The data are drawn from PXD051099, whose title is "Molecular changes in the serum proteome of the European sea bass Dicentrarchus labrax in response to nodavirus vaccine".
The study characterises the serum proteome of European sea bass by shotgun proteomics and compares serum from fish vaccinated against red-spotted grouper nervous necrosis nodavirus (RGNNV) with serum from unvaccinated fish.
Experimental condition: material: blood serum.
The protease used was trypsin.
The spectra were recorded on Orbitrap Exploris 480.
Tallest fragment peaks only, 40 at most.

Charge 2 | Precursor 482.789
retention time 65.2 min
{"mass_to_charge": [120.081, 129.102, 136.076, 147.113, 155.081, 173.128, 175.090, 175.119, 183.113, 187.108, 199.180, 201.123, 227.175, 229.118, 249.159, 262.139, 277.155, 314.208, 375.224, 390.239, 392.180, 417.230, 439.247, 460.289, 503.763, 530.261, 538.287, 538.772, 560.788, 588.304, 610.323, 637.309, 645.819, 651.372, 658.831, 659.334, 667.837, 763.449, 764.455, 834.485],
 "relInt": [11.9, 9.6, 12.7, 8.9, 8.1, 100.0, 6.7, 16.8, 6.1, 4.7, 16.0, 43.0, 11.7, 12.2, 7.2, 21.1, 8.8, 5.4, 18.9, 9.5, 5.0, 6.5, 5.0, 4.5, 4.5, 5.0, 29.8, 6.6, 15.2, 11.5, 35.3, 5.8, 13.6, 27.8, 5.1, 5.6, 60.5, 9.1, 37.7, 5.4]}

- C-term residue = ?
  Lysine (K)

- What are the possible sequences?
  SLIIYLDK
ID confidence: 99%

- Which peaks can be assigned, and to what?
  - y1-18, 129.10
- Y immonium, 136.08
- y1, 147.11
- a2, 173.13
- b2-18, 183.11
- int LI-28, 199.18
- b2, 201.12
- int LI, 227.18
- int LD, 229.12
- int IY-28, 249.16
- y2, 262.14
- int IY, 277.16
- b3, 314.21
- y3, 375.22
- int IIY, 390.24
- int YLD, 392.18
- y4, 538.29
- y5, 651.37
- y6, 764.46

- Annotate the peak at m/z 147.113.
  Peak m/z 147.113 -> y1: the last residue (K), charge 1+.

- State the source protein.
  Complement component c3-1 (C3, F8R8R0), residues 1426 to 1433 (other genes whose proteins hold it: 1).

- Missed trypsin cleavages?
  The peptide contains none.